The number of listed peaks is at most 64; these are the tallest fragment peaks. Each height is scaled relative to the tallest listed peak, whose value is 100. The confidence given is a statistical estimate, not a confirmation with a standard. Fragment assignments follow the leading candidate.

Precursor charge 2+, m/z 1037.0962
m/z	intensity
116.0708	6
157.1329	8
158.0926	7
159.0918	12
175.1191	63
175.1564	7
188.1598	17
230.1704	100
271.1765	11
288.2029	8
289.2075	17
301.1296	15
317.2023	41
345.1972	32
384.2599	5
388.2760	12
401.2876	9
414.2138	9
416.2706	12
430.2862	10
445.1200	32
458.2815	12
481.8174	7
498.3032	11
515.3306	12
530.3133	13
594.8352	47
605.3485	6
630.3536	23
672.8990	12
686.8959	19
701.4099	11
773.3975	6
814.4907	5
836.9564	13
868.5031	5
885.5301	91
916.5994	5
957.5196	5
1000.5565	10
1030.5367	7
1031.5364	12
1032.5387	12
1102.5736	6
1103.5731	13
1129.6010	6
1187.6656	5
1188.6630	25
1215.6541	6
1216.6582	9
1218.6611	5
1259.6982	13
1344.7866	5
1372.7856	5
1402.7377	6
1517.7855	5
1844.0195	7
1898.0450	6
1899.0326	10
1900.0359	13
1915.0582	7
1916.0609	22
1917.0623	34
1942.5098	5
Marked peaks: {"y1+": 175.1191, "y2+": 288.2029, "y3+": 401.2876, "y4+": 515.3306, "y5+": 701.4099, "y6+": 814.4907, "y7+": 885.5301, "y8+": 1000.5565, "y9+": 1129.6010, "b1+": 317.2023, "b2+": 416.2706, "b3+": 530.3133, "b7+": 1188.6630, "b7++": 594.8352, "b8+": 1259.6982, "b8++": 630.3536, "b9+": 1372.7856, "b9++": 686.8959, "b11++": 836.9564, "y1-NH3+": 158.0926, "y2-NH3+": 271.1765, "y3-NH3+": 384.2599, "y4-NH3+": 498.3032, "y7-NH3+": 868.5031, "a1+": 289.2075, "a2+": 388.2760, "a9+": 1344.7866, "internal WN": 301.1296, "internal IWN": 414.2138, "imm W": 159.0918, "whole tag": 230.1704}
Plausible peptides: {"[TMT6plex]-SVNGK[TMT6plex]EDAIWNLLR": "99%"}
PTMs: a TMT 6/10/11-plex tag on the N-terminus and a TMT 6/10/11-plex tag on K5 | Explained intensity: 64% | Bonds covered: 12 of 13 | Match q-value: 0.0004 | Protein match: Lactotransferrin (LTF, P02788) | Taxon: Homo sapiens

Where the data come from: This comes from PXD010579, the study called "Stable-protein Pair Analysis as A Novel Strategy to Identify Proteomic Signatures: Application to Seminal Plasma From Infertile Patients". Source organism: Homo sapiens. Conditions of this sample: material: seminal plasma. Protease: trypsin. Measured on LTQ Orbitrap Velos (HCD).